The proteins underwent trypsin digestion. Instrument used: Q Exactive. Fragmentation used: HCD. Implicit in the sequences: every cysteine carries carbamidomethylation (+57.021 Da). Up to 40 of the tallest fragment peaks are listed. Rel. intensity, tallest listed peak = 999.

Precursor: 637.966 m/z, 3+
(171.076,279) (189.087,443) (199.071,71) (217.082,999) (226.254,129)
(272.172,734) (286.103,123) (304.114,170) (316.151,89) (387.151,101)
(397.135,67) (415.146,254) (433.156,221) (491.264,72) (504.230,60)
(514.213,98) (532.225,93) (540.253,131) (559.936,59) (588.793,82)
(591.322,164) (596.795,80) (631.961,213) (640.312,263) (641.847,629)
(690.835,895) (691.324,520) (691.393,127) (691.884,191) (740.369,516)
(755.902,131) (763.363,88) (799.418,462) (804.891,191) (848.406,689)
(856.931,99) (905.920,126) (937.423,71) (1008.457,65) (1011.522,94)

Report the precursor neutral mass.
Mass (neutral) 1910.876 Da, computed as (m/z − 1.00728) × 3.

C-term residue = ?
Arginine (R).

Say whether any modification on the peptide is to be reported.
Yes. Modification entry: phosphorylation on S16.

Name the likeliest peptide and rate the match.
TDSEVTSLAASSPARS(ph)PR - high

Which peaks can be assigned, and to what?
b2 217.08 | y13(2+) 690.84 | y2 272.17 | y16(2+) 848.41 | y13-H3PO4(2+) 641.85 | y14(2+) 740.37 | y16-H3PO4(2+) 799.42 | a2 189.09 | y12(2+) 640.31 | b4-H2O 415.15 | b4 433.16 | prec-H2O(3+) 631.96 | y15(2+) 804.89 | b3 304.11 | y12-H3PO4(2+) 591.32 | y15-H3PO4(2+) 755.90 | y10(2+) 540.25 | y17(2+) 905.92 | b3-H2O 286.10 | y17-H3PO4(2+) 856.93 | b5-H2O 514.21 | b5 532.23 | int SEV 316.15 | y6 763.36 | y11(2+) 596.80 | y10-H3PO4(2+) 491.26 | y8 937.42 | b2-H2O 199.07 | y9 1008.46 | a5 504.23

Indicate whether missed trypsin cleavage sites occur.
The peptide has 1, after R15.

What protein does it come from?
Late embryogenesis abundant protein LEA-2 subgroup domain-containing protein (C24_LOCUS3711, A0A5S9WPI9), residues 5 to 22; number of other genes with the same peptide: 2.

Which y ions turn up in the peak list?
y2, y6, y8, y9, y10, y11, y12, y13, y14, y15, y16 and y17.